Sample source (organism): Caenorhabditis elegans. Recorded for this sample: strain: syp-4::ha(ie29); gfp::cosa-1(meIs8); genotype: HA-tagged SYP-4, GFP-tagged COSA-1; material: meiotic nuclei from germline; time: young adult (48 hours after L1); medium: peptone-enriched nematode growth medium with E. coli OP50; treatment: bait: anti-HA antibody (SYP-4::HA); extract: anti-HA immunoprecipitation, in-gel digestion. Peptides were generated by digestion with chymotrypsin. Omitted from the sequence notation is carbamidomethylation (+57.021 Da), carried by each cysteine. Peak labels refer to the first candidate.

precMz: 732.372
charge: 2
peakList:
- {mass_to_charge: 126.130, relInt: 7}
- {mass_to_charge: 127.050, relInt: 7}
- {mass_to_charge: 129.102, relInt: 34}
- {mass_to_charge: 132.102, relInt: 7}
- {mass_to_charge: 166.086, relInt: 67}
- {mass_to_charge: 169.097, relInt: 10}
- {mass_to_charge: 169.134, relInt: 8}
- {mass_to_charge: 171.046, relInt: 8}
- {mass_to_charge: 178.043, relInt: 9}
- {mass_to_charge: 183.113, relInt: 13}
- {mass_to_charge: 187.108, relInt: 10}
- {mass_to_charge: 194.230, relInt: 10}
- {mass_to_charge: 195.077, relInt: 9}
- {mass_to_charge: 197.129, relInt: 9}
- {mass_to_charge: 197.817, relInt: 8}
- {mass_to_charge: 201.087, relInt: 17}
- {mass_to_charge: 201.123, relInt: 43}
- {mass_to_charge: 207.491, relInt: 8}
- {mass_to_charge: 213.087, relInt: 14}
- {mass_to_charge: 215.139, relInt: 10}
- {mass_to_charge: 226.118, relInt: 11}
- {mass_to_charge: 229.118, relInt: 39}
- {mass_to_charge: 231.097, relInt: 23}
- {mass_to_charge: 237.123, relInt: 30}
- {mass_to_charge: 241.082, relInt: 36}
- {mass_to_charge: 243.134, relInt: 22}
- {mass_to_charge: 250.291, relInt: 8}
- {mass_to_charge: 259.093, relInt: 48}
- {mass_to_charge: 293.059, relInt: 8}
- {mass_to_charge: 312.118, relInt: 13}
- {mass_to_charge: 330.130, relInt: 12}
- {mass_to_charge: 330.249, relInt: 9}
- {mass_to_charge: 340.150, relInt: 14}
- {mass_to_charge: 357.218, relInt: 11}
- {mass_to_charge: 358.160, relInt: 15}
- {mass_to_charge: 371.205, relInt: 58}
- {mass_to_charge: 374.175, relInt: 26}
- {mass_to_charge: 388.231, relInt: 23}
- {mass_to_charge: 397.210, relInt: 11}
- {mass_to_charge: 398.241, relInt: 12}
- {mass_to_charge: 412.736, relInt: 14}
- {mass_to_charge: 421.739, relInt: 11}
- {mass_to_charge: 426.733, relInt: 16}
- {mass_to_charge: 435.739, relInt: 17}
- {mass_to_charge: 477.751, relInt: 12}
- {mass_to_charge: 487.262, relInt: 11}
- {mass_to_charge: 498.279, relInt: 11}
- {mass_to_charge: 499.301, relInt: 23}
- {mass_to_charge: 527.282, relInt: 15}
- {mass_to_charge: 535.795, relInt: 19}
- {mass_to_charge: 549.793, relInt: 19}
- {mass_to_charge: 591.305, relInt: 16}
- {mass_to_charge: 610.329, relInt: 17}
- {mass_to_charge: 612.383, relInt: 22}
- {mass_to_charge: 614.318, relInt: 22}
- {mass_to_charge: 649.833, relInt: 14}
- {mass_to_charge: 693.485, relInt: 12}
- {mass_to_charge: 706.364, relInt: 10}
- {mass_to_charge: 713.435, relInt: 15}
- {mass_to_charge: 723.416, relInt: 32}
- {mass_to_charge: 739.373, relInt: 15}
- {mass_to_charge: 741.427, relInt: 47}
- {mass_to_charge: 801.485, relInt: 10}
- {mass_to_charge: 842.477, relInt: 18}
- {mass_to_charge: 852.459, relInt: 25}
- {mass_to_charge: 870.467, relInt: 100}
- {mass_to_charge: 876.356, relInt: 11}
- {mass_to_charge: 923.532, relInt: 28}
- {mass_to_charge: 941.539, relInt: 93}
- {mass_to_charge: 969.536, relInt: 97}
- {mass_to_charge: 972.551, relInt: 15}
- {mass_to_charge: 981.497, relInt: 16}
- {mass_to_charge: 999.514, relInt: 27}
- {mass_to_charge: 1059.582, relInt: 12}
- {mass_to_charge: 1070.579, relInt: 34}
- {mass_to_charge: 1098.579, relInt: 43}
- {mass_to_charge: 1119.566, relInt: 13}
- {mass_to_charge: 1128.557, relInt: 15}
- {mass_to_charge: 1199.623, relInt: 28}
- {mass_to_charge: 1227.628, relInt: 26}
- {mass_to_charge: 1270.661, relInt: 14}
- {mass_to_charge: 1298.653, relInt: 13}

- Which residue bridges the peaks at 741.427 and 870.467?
  Peak-to-peak difference 129.040; matches glutamate (E), residue mass 129.043.

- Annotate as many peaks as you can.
  - y1, 166.086
- y2, 237.123
- internal-EEA-H2O, 312.118
- internal-EEA, 330.130
- internal-EEV-H2O, 340.150
- internal-EEV, 358.160
- b3, 371.205
- b7-H2O++, 426.733
- b7++, 435.739
- b4, 499.301
- b9++, 549.793
- b5, 612.383
- b10++, 614.318
- b11++, 649.833
- a6, 713.435
- b6-H2O, 723.416
- b6, 741.427
- a7, 842.477
- b7-H2O, 852.459
- b7, 870.467
- a8, 941.539
- b8, 969.536
- a9, 1070.579
- b9, 1098.579
- a10, 1199.623
- b10, 1227.628
- a11, 1270.661
- b11, 1298.653

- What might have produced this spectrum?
  RVDKLEEVEEAF
Confidence in the match: 0.99

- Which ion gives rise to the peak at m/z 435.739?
  m/z 435.739 represents b7++, namely the first 7 residues (RVDKLEE), charge 2+.

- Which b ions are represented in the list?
  b3, b4, b5, b6, b7, b8, b9, b10 and b11.

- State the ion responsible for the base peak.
  The identity of the m/z 870.467 peak is b7: the first 7 residues (RVDKLEE), charge 1+.